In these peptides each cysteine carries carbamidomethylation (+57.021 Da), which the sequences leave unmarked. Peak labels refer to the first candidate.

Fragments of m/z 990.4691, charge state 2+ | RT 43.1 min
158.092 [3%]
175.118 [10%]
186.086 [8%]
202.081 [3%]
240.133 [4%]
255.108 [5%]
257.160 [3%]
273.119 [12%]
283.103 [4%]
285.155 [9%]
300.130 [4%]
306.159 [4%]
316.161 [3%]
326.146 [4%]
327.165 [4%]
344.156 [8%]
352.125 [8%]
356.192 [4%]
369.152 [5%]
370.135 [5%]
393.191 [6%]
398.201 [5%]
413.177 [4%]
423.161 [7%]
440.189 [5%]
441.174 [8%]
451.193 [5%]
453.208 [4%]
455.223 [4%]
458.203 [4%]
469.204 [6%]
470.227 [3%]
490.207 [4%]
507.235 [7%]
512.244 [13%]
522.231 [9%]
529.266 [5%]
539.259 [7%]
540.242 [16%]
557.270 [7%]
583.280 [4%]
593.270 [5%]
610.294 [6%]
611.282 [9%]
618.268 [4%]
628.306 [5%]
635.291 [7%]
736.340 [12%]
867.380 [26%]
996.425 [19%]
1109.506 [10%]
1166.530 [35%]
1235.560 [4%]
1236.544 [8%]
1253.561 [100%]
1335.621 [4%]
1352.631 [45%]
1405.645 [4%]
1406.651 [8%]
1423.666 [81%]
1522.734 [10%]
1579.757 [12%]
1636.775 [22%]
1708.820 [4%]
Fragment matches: y1 = 175.118; y7 = 867.380; y8 = 996.425; y9 = 1109.506; y10 = 1166.530; y11 = 1253.561; y12 = 1352.631; y13 = 1423.666; y14 = 1522.734; y15 = 1579.757; y16 = 1636.775; b3 = 273.119; b4 = 344.156; b7 = 557.270; b8 = 628.306; y1-NH3 = 158.092; y11-H2O = 1235.560; y11-NH3 = 1236.544; y13-H2O = 1405.645; y13-NH3 = 1406.651; b3-H2O = 255.108; b4-H2O = 326.146; b6-H2O = 440.189; b6-NH3 = 441.174; b7-H2O = 539.259; b7-NH3 = 540.242; b8-H2O = 610.294; a4 = 316.161; a7 = 529.266; NA internal = 186.086; SN internal = 202.081; AGGV internal = 285.155; NAGG internal = 300.130
Best candidate: ASNAGGVAVSGLEM[Oxidation]TQ[Deamidated]N[Deamidated]SLR
ID confidence: 0.90
Mods: oxidation on M14, deamidation on Q16 and deamidation on N17
Formula: C79H134N24O33S
Theoretical neutral mass: 1978.9266 Da
Precursor neutral mass: 1978.924 Da
Order taken from the database: A1-N3, M14-L19

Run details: Digest: trypsin. Source instrument: Orbitrap Fusion Lumos.